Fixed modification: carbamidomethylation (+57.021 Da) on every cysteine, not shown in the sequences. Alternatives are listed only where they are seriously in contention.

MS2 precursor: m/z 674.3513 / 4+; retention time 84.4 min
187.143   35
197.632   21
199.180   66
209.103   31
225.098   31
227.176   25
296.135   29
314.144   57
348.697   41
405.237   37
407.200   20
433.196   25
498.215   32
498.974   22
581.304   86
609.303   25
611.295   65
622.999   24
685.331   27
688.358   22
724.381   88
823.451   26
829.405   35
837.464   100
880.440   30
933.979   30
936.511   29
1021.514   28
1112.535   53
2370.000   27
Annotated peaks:
314.144: y3 +HAS
581.304: y6 +PAV
1112.535: y11
227.176: b2 +LL
611.295: b5 +SHC
724.381: b6 +L
837.464: b7 +L
296.135: y3-H2O
199.180: a2
209.103: int. HA
225.098: int. SH
433.196: int. ASHH
498.215: int. LSHC
Candidates:
1. LLSHCLLVTLASHHPADFTPAVHAS | 90%
PTMs: only the fixed ones
Precursor error: +0.5 ppm
Order not fixed by the main ion series: S3-C5, V8-H14, P15-T19, P20-V22, H23-S25

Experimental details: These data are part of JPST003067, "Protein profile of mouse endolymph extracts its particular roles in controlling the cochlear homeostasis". The sample was obtained from Mus musculus. The study profiles the proteins of mouse cochlear endolymph and perilymph to infer their roles in cochlear homeostasis. Fluid from C57BL/6J mice was analysed by LC-MS/MS. Sample details: strain: C57BL/6J. Protease for the digest: trypsin. Mass spectrometer: Q Exactive.